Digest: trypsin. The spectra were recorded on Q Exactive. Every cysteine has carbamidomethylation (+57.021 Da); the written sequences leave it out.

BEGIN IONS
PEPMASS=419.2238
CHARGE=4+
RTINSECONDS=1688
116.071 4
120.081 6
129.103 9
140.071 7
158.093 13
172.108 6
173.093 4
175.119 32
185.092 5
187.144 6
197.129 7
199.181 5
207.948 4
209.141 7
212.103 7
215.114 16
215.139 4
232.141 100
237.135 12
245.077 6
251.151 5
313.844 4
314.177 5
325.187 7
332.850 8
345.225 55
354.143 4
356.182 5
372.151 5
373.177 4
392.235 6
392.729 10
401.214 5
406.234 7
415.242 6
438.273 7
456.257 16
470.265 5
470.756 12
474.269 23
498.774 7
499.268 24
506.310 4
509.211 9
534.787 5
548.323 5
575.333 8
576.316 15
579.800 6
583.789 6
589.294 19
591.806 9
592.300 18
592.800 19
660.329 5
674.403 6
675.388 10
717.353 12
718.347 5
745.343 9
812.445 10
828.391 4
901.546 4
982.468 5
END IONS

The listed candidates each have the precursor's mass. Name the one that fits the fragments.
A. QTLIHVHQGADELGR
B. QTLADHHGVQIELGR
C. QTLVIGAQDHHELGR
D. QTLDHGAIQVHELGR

A
Looking at matched b and y ions, we get 9 for A, 4 for B, 4 for C and 4 for D.

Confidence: 99%
Matched peaks:
158.093: y1-NH3
175.119: y1
187.144: int TL-CO
197.129: int TL-H2O
209.141: int HV-CO
212.103: b2-H2O
215.114: y2-NH3
215.139: int TL
232.141: y2
237.135: int HV
245.077: int DE
251.151: int IH
325.187: b3-H2O
345.225: y3
372.151: int QGAD
406.234: b7-H2O++
415.242: b7++
438.273: b4-H2O
456.257: y4-H2O
470.265: b8-H2O++
470.756: b8-NH3++
474.269: y4
498.774: b9-H2O++
499.268: b9-NH3++
534.787: b10-NH3++
575.333: b5-H2O
576.316: b5-NH3
589.294: y5
591.806: b11-H2O++
592.300: b11-NH3++
592.800: b11-NH3++ iso1
660.329: y6
674.403: b6-H2O
675.388: b6-NH3
717.353: y7
812.445: b7-NH3
828.391: y8-NH3
982.468: y9